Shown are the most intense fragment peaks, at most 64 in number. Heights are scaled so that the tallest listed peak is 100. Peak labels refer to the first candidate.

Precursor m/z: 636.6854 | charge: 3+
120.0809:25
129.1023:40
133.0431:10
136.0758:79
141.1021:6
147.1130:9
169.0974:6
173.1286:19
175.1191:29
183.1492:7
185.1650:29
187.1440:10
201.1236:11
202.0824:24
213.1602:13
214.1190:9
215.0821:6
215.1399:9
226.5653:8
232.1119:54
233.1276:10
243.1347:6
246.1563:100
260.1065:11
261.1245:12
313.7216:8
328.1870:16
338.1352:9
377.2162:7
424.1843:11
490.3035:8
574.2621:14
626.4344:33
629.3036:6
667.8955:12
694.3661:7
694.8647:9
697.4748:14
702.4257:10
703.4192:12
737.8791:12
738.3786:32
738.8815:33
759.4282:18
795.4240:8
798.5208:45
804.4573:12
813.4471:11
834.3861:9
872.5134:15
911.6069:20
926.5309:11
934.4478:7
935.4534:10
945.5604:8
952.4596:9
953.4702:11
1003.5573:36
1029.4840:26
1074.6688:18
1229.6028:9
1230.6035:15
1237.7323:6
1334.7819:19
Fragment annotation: 175.1191 (y1 +R); 626.4344 (y5); 313.7216 (y5++); 697.4748 (y6 +A); 798.5208 (y7 +T); 911.6069 (y8 +I); 1074.6688 (y9 +Y); 1237.7323 (y10 +Y); 1334.7819 (y11 +P); 667.8955 (y11++); 260.1065 (b2 +C(cam)V); 574.2621 (b5 +SNI); 834.3861 (b7 +PY); 133.0431 (a1); 232.1119 (a2); 424.1843 (int PYY); 136.0758 (immonium Y)
Likeliest peptide: C(cam)VSNIPYYITAPILKR
Match confidence: 0.99
Modifications: carbamidomethylation on C1
Explained intensity: 35%
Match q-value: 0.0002
Taxon: Fervidobacterium pennivorans
Residues whose order the peaks leave open: C1-V2, S3-I5, P12-K15

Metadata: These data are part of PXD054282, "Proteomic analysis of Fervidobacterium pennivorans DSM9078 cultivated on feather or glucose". Sample origin: Fervidobacterium pennivorans DSM 9078. Experimental condition: strain: DSM 9078; genome: CP003260. Protease: trypsin. The experiment used Orbitrap Exploris 480 as its mass spectrometer.